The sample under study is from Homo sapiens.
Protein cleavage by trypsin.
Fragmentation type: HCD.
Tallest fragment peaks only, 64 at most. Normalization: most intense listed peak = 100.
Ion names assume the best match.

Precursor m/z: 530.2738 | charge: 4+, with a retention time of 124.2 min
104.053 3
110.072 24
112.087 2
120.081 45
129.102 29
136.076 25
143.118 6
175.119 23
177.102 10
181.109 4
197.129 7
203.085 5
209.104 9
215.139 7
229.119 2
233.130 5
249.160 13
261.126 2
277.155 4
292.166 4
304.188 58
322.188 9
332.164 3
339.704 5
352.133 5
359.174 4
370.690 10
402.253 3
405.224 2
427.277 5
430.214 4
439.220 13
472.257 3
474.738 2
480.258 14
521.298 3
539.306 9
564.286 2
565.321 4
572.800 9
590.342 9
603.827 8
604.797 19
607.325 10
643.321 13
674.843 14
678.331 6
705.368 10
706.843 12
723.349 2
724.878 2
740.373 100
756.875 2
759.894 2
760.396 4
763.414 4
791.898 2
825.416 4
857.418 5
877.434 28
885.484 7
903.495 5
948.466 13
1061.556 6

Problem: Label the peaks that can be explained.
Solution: 104.053 imm(M), 110.072 imm(H), 112.087 imm(R-NH3), 120.081 imm(F), 136.076 imm(Y), 175.119 y(1), 181.109 int AH-CO, 203.085 int MA, 209.104 int AH, 233.130 int M(+15.99)L-CO, 249.160 a(2), 261.126 int M(+15.99)L, 277.155 b(2), 292.166 int YK, 322.188 int LAH, 332.164 int M(+15.99)LA, 352.133 int GFM(+15.99), 359.174 int MAVG, 370.690 y(6)++, 405.224 y(3)-H2O, 430.214 y(7)-H2O++, 439.220 y(7)++, 474.738 y(8)++, 480.258 y(4), 572.800 y(10)-CH4SO++, 604.797 y(10)++, 607.325 b(5), 643.321 y(5), 674.843 y(12)-CH4SO++, 678.331 y(11)++, 706.843 y(12)++, 723.349 y(6)-NH3, 740.373 y(6), 759.894 y(14)-CH4SO++, 760.396 y(14)-CH4SO++ iso1, 763.414 b(7), 791.898 y(14)++, 825.416 y(15)-CH4SO++, 857.418 y(15)++, 877.434 y(7), 948.466 y(8), 1061.556 y(9)

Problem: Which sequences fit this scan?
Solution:
* LYKMAVGFM(+15.99)LAHPYGFTR 99%

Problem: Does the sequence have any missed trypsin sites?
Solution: Cleavage was missed after K3, for a total of 1.

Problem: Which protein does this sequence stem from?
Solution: Pancreatic alpha-amylase (AMY2A, P04746), residues 335 to 352; the same sequence is also encoded elsewhere (other genes: 4).